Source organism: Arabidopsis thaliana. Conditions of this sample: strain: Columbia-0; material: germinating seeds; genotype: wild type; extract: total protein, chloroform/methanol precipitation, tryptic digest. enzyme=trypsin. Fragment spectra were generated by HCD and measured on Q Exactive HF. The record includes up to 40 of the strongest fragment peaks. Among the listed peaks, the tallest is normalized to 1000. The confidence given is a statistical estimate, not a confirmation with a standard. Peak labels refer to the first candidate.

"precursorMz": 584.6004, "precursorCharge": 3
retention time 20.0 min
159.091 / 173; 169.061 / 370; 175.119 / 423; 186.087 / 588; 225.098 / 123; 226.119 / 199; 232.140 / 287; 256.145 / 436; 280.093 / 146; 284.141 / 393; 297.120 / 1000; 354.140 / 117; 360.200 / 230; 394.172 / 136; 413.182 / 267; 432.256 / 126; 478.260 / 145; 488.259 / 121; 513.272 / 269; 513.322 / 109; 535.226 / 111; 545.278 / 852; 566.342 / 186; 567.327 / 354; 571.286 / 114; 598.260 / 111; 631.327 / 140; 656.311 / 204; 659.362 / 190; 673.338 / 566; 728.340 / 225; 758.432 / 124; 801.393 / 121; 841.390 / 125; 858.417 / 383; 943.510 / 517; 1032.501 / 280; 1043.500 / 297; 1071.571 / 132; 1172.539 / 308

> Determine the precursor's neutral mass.
1750.779 Da. Working: subtract the proton mass 1.00728 from the m/z, then multiply by 3.

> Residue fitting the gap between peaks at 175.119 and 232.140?
Difference 57.021, in line with glycine (G) (residue mass 57.021).

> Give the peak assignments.
175.119 y1; 232.140 y2; 360.200 y3; 488.259 y4; 545.278 y5; 673.338 y6; 801.393 y7; 858.417 y8; 1043.500 y10; 1172.539 y11; 728.340 y13(2+); 169.061 b2; 297.120 b3; 394.172 b4; 656.311 y6-NH3; 841.390 y8-NH3; 280.093 b3-NH3; 186.087 GQ internal; 226.119 QP internal; 256.145 PW-CO internal; 284.141 PW internal; 413.182 PWE internal; 598.260 PWEGQ internal; 159.091 W immonium

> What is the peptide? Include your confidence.
(pyro)-QGQPWEGQGQQGQQGR
Posterior probability: 99%

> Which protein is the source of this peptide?
12S seed storage protein CRC (CRC, Q96318), residues 139 to 154; it is shared, with other genes numbering 2.

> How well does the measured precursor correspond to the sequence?
The calculated m/z equals 584.5997; accordingly, the error equals +1.3 ppm.